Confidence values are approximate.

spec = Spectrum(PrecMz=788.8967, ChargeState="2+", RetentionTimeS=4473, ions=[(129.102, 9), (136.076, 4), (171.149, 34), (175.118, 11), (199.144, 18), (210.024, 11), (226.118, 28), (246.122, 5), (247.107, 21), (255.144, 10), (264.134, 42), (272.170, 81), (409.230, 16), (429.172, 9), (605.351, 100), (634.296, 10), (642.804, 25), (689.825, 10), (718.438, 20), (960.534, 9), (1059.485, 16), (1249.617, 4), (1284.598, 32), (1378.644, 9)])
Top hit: VVEEC[+57.0215]NQLPVHPR
Certainty: 50%
Other candidates: VVEEC[+57.0215]NQIPVHPR (prob. 50%)
Leucine and isoleucine cannot be told apart here.
Explained peaks (top candidate): {"171.149": "a2", "175.118": "y1", "199.144": "b2", "255.144": "y2-NH3", "272.170": "y2", "409.230": "y3", "605.351": "y5", "689.825": "y11^2", "718.438": "y6", "960.534": "y8", "1249.617": "y10", "1378.644": "y11"}

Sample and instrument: This sample is of Pseudomonas putida KT2440 origin. Conditions of this sample: strain: PaW85 (KT2440 isogenic); material: whole cells; genotype: rluA deletion; medium: M9 glucose + casamino acids; time: mid-log phase. Digestion of the proteins employed trypsin. The mass spectrometer used for acquisition was LTQ Orbitrap XL.